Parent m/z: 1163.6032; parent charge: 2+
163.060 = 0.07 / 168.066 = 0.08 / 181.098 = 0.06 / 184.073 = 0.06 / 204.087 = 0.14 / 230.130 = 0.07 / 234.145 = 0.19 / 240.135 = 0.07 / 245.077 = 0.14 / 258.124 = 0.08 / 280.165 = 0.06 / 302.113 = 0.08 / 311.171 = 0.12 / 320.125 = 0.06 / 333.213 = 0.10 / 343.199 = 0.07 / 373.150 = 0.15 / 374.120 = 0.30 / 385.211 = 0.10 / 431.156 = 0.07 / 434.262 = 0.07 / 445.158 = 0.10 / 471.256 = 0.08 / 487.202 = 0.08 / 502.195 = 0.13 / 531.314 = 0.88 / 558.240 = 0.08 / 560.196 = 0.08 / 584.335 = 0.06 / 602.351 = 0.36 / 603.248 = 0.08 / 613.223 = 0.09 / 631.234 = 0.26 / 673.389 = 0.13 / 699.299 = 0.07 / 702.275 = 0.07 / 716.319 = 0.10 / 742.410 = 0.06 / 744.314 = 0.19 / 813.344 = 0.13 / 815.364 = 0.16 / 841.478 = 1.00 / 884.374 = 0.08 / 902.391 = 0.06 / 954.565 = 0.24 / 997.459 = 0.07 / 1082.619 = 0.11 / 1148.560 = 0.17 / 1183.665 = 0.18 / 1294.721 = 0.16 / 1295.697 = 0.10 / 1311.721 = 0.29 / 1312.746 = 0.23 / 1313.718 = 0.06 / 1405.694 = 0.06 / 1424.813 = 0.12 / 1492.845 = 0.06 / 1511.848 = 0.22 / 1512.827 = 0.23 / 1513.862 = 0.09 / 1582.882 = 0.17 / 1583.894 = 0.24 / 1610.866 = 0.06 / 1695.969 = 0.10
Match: AWDEEIASIQTQLPAAAPTVSK - 99%
Modifications: none; Elemental formula: C103H164N26O35; Mass error: +2.8 ppm; Explained intensity: 74%; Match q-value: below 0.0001; Precursor neutral mass: 2325.192 Da
Labelled peaks:
- 841.478: y9
- 531.314: y5
- 602.351: y6
- 374.120: internal DEE
- 1311.721: y13
- 631.234: b5
- 1583.894: y16 isotope
- 954.565: y10
- 1511.848: y15
- 234.145: y2
- 744.314: b6
- 1183.665: y12
- 1582.882: y16
- 815.364: b7
- 373.150: b3
- 245.077: internal DE
- 673.389: y7
- 502.195: b4
- 311.171: internal PAAA
- 1424.813: y14
- 1082.619: y11
- 1695.969: y17
- 385.211: internal PTVS
- 333.213: y3
- 613.223: b5-H2O
- 258.124: b2
- 487.202: internal DEEI
- 884.374: b8-H2O
- 302.113: internal WD
- 471.256: internal IQTQ
- 560.196: internal WDEE
- 997.459: b9-H2O
- 343.199: internal IQT
- 230.130: a2
- 240.135: internal PAA
- 431.156: internal WDE
- 434.262: y4
- 902.391: b8
- 584.335: y6-H2O

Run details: Proteins were cut into peptides with trypsin. The data were collected using HCD fragmentation.